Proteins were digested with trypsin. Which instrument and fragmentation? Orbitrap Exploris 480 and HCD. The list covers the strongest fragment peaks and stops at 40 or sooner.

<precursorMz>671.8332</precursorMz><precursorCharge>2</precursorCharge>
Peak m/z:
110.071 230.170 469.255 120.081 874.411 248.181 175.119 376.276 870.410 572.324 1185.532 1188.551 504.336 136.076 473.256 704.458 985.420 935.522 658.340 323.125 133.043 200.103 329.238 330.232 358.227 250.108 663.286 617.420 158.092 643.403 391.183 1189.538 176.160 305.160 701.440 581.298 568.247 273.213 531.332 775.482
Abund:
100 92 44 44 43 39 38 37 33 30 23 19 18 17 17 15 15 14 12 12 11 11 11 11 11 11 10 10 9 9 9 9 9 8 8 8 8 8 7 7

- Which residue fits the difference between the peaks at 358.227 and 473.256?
  The spacing comes out at 115.029. That corresponds to asparagine (N) with deamidation, residue mass 115.027.

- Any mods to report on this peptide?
  Yes; a TMT 6/10/11-plex tag on the N-terminus and deamidation on N2.

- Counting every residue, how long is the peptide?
  Number of residues: 9.

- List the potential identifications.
  1) [+229.1629]-QN[+0.9840]GQTDFFR - very high, 99%

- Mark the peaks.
  120.081 -> Imm-F, 158.092 -> y1-17, 175.119 -> y1, 230.170 -> whole tag, 305.160 -> y2-17, 330.232 -> a1, 358.227 -> b1, 469.255 -> y3, 473.256 -> b2, 658.340 -> b4, 870.410 -> y7, 874.411 -> b6